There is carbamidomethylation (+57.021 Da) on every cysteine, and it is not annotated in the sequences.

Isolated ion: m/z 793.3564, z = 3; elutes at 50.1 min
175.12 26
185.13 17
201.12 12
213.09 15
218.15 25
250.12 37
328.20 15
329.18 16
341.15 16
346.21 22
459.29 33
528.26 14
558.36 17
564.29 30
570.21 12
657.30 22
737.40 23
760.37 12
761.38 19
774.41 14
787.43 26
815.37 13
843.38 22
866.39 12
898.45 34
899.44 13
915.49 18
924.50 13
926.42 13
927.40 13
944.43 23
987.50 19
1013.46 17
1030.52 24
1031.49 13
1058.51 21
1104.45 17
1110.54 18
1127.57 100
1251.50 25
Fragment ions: 218.15 = y2, 346.21 = y3, 459.29 = y4, 558.36 = y5, 787.43 = y7, 915.49 = y8, 1030.52 = y9, 1127.57 = y10, 564.29 = y10²⁺, 528.26 = b4, 657.30 = b5, 843.38 = b6, 944.43 = b7, 1104.45 = b8, 1251.50 = b9, 201.12 = y2-NH3, 328.20 = y3-H2O, 329.18 = y3-NH3, 1110.54 = y10-NH3, 926.42 = b7-H2O, 927.40 = b7-NH3, 250.12 = a2, 213.09 = PD internal, 341.15 = PDQ internal, 570.21 = PDQND internal
Candidate peptides:
#1 NYLHEWTCM(ox)PDQNDVIQAK (high, 99%)
Modifications: oxidation on M9
Elemental formula: C102H152N28O34S2
Calculated monoisotopic mass: 2377.0467 Da
Share of listed intensity explained: 69%
Protein match: Nebulin (Neb, A0A571BF58)
Location: 4807-4825
Protein's organism: Mus musculus
Precursor neutral mass: 2377.047 Da

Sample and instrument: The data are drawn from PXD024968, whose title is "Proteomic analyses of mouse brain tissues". This sample is of Mus musculus origin. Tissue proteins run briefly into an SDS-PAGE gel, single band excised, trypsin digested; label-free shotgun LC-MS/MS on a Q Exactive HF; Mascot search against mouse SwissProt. The protease here was trypsin. The measurements used Q Exactive HF as the mass spectrometer and HCD for fragmentation.